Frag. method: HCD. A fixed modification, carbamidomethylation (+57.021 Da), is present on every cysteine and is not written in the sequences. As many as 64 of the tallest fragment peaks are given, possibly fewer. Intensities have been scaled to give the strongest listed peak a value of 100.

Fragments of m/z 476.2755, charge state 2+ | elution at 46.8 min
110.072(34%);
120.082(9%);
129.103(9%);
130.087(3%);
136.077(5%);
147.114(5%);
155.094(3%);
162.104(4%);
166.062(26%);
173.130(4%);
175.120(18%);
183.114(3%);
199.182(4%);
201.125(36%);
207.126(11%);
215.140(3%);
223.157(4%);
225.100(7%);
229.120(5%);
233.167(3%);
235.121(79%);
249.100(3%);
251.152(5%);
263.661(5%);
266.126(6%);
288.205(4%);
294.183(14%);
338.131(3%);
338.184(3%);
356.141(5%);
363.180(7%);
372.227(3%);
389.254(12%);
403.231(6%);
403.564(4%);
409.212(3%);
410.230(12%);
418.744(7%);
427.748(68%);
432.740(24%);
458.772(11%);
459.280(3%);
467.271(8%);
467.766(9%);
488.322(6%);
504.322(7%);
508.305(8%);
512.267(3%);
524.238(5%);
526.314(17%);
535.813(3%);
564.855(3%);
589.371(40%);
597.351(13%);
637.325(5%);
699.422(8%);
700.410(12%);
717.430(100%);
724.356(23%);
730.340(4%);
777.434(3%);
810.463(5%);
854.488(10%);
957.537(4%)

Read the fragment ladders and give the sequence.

The 2+ precursor at m/z 476.2755 corresponds to a neutral mass of 950.536 Da.

y ladder (C-terminus first), start = water + proton (19.018):
y1 175.120: +156.102 = R
y2 288.205: +113.085 = L/I
y3 389.254: +101.049 = T
y4 488.322: +99.068 = V
y5 589.371: +101.049 = T
y6 717.430: +128.059 = Q
y7 854.488: +137.058 = H
How far from the last y ion to MH+? 97.06 = P

b-ion series, N-terminus onward, starting at 1.007 (a proton):
b2 235.121: +234.114 = a mass that would fit A + Y, or F + S, or H + P
b3 363.180: +128.059 = Q
b(n) 777.434: +414.254 = an open gap
End of the b ladder to MH+ - H2O: 156.10 = R

The peptide that matches is PHQTVTIR, with a calculated mass of 950.530 Da. Telling L from I takes more than these masses.

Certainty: very high
Annotated peaks:
110.072 → imm(H)
173.130 → int. TV-CO
175.120 → y1
183.114 → int. TV-H2O
201.125 → int. TV
207.126 → a2
215.140 → int. TI
235.121 → b2
266.126 → int. HQ
288.205 → y2
363.180 → b3
372.227 → y3-NH3
389.254 → y3
418.744 → y7-H2O++
427.748 → y7++
467.271 → p-H2O++
467.766 → p-NH3++
488.322 → y4
589.371 → y5
699.422 → y6-H2O
700.410 → y6-NH3
717.430 → y6
777.434 → b7
854.488 → y7